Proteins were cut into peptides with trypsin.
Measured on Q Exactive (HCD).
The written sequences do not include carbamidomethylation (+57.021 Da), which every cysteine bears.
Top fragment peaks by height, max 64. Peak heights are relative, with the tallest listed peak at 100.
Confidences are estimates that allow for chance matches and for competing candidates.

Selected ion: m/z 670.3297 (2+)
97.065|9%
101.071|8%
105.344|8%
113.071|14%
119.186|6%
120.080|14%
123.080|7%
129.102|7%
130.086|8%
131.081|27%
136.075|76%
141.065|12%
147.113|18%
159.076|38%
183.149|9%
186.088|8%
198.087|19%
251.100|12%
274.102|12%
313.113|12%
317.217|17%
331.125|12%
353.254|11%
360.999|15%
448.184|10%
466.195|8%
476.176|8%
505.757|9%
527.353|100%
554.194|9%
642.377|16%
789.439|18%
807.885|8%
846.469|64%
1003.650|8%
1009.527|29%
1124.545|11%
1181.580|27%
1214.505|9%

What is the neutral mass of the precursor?
Neutral mass: 1338.645 Da; formula: (m/z − 1.00728) × 2.

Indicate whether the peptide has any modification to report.
No, there is none to report.

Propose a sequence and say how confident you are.
GTGDYGFDPLGLK - 0.99

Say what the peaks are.
147.113 y1
317.217 y3
527.353 y5
642.377 y6
789.439 y7
846.469 y8
1009.527 y9
1124.545 y10
1181.580 y11
159.076 b2
331.125 b4
129.102 y1-H2O
130.086 y1-NH3
141.065 b2-H2O
198.087 b3-H2O
313.113 b4-H2O
476.176 b5-H2O
131.081 a2
274.102 internal TGD
120.080 immonium F
136.075 immonium Y

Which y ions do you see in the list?
y1, y3, y5, y6, y7, y8, y9, y10 and y11.

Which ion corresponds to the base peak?
m/z 527.353 is due to y5, that is, the last 5 residues (PLGLK), charge 1+.